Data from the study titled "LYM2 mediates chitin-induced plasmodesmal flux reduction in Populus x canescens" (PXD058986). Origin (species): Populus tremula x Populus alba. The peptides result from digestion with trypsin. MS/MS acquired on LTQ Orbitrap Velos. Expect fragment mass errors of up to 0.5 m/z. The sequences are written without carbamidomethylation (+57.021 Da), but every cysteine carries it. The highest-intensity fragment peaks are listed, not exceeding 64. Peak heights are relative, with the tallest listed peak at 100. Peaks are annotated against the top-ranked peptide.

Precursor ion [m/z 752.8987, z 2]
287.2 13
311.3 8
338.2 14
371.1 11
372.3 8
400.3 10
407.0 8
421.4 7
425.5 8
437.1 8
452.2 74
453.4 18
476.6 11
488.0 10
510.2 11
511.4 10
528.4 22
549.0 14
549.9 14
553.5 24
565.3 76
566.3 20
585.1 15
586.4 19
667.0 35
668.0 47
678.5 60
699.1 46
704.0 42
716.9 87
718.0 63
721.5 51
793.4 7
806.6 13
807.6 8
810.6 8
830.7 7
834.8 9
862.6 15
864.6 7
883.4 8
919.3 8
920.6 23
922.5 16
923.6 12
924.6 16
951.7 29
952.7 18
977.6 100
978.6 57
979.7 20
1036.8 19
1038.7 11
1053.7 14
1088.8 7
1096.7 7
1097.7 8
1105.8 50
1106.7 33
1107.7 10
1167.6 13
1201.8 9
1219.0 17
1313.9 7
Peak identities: y2 +YR = 338.2; y3 +N = 452.2; y4 +I = 565.3; y5 +I = 678.5; y6 +Q = 806.6; y7 +N = 920.6; y8 +G = 977.6; y9 +Q = 1105.8; y9++ = 553.5; y10 +L = 1219.0; y11++ +N = 667.0; b3 +TAN = 287.2; b4 +L = 400.3; b5 +Q = 528.4; b10 = 1053.7; b11 +N = 1167.6; y9-NH3 = 1088.8; y10-NH3 = 1201.8; b5-H2O = 510.2; b8-NH3 = 810.6; b9-H2O = 922.5; b12-NH3 = 1313.9; y4 M+1 = 566.3; y6 M+1 = 807.6; y8 M+1 = 978.6; y9 M+1 = 1106.7
ID: TANLQGNQIINYR
How sure: almost certain
Modified residues: none
Calculated mass: 1503.7794 Da
Explained intensity: 51%
Observed mass: 1503.783 Da
Residues whose order the peaks leave open: T1-A2, Y12-R13